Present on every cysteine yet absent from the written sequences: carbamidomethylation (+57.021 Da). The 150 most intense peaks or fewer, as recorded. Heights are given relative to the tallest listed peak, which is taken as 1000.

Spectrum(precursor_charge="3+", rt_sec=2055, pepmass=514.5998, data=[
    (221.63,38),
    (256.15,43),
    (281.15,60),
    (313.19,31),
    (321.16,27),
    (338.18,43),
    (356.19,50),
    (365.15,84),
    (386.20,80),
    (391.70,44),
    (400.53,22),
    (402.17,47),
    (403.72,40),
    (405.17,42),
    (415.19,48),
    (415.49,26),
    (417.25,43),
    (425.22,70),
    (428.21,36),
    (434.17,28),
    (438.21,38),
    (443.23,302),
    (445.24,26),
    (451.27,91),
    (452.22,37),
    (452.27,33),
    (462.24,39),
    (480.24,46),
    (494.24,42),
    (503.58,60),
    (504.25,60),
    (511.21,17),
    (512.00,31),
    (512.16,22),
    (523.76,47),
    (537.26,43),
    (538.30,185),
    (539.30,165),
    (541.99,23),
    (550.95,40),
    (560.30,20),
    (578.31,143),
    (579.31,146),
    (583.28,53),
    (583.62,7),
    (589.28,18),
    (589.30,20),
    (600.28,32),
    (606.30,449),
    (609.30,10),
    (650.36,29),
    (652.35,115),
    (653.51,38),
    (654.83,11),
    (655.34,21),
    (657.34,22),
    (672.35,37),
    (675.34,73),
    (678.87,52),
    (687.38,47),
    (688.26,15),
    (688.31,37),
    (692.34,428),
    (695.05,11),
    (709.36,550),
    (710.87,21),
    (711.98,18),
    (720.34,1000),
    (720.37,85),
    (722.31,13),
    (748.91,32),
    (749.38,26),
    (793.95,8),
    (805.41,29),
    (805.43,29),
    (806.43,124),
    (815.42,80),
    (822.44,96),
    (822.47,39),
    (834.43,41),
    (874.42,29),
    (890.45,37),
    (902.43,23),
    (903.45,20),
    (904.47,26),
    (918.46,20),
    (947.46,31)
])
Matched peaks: 338.18 (y(2) +YR) | 451.27 (y(3) +I) | 538.30 (y(4) +S) | 709.36 (y(6) +GN) | 822.44 (y(7) +L) | 443.23 (b(5)) | 606.30 (b(6) +Y) | 720.34 (b(7) +N) | 890.45 (b(9) +LG) | 321.16 (y(2)-NH3) | 692.34 (y(6)-NH3) | 805.41 (y(7)-NH3) | 425.22 (b(5)-H2O) | 815.42 (b(8)-H2O) | 494.24 (b(10)-NH3^2) | 537.26 (b(11)-H2O^2) | 365.15 (internal-SYN)
Interpretation: RAAGSYNLGNSIYR (99%)
Molecular formula: C66H104N22O21 | Calculated monoisotopic mass: 1540.7746 Da | Protein match: Tetratricopeptide repeat-containing protein (SAMN05444388_10994, A0A1M5S280) | Location: 54-67 | Neutral mass: 1540.778 Da | Order not shown by the fragments: R1-S5, Y13-R14

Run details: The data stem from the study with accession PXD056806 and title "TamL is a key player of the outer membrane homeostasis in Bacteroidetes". The specimen is from Flavobacterium johnsoniae. Recorded for this sample: medium: CYE medium. Enzymatic digestion was performed using trypsin. Acquisition instrument: timsTOF Pro.